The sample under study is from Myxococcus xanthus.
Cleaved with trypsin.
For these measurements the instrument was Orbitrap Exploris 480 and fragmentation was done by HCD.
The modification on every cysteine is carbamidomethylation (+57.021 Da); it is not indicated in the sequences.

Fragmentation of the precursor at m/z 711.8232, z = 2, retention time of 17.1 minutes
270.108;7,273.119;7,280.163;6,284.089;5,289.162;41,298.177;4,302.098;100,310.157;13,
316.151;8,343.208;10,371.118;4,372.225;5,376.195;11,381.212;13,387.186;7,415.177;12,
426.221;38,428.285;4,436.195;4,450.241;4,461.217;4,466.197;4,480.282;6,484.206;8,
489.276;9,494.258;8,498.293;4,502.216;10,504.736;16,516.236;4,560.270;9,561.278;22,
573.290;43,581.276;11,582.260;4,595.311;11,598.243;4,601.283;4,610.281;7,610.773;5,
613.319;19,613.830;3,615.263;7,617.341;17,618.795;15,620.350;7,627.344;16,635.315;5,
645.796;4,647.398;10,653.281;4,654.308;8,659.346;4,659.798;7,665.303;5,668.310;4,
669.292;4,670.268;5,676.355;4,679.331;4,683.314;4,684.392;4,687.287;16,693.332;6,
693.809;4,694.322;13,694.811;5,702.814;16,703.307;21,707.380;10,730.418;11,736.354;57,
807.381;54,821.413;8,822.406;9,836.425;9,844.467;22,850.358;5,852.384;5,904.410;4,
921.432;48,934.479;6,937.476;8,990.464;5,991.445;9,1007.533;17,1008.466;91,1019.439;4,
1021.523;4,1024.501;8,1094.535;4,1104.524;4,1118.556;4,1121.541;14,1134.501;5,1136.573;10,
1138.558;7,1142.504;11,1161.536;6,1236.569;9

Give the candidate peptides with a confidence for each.
DADLSNAYFHGGR
Match confidence: 0.99

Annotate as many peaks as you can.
[(273.119, "SNA internal"), (284.089, "b3-H2O"), (289.162, "y3"), (302.098, "b3"), (316.151, "DLS internal"), (387.186, "a4"), (415.177, "b4"), (426.221, "y4"), (461.217, "y8++"), (484.206, "b5-H2O"), (502.216, "b5"), (504.736, "y9++"), (561.278, "y10++"), (573.290, "y5"), (598.243, "b6-H2O"), (610.281, "y11-NH3++"), (618.795, "y11++"), (645.796, "y12-NH3++"), (654.308, "y12++"), (669.292, "b7-H2O"), (670.268, "b7-NH3"), (687.287, "b7"), (702.814, "p-H2O++"), (703.307, "p-NH3++"), (736.354, "y6"), (807.381, "y7"), (850.358, "b8"), (904.410, "y8-NH3"), (921.432, "y8"), (990.464, "y9-H2O"), (991.445, "y9-NH3"), (1008.466, "y9"), (1104.524, "y10-NH3"), (1121.541, "y10"), (1236.569, "y11")]

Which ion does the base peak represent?
m/z 302.098 is due to b3, that is, the first 3 residues (DAD), charge 1+.

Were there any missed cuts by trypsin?
Missed cleavages: none.

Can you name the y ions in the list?
y3, y4, y5, y6, y7, y8, y9, y10, y11 and y12.